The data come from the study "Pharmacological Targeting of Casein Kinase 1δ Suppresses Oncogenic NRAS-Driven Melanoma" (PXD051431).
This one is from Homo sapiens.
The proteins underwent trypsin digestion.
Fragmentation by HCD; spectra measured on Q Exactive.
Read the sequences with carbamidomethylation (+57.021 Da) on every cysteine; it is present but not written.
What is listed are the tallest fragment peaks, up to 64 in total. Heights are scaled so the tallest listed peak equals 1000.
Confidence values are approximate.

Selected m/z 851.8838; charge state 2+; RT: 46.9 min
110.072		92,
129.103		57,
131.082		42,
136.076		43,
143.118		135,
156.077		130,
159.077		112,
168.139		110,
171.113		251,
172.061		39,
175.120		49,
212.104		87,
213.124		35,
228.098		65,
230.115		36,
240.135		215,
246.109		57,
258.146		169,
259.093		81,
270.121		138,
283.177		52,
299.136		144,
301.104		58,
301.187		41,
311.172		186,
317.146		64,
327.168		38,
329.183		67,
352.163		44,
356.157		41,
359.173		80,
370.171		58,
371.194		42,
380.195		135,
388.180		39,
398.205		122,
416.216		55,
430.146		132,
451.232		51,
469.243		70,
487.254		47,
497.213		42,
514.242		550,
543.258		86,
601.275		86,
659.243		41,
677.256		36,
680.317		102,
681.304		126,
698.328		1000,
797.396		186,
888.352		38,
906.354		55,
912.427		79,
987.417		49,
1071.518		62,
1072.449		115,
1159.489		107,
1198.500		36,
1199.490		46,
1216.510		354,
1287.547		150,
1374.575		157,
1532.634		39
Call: VASASAGSCDVPSPFNH (confident)
PTMs: only the fixed ones; Molecular formula: C71H107N21O26S; Theoretical neutral mass: 1701.7417 Da; Backbone bonds with an ion: 14 of 16; Taxon: Homo sapiens; Cleavage: one end was not made by the enzyme
Peak labels: y1 156.077, y2 270.121, y4 514.242, y5 601.275, y6 698.328, y7 797.396, y8 912.427, y9 1072.449, y10 1159.489, y11 1216.510, y12 1287.547, y13 1374.575, b2 171.113, b3 258.146, b4 329.183, b5 416.216, b6 487.254, y4-NH3 497.213, y6-H2O 680.317, y6-NH3 681.304, y11-H2O 1198.500, y11-NH3 1199.490, b3-H2O 240.135, b4-H2O 311.172, b5-H2O 398.205, b6-H2O 469.243, b10-H2O 888.352, b11-H2O 987.417, a2 143.118, a4 301.187, internal-AS-CO 131.082, internal-AS 159.077, internal-ASA-H2O 212.104, internal-SAS-H2O 228.098, internal-ASA 230.115, internal-SAS 246.109, internal-ASAS 317.146, internal-PFN 359.173, internal-PSPFN 543.258, immonium H 110.072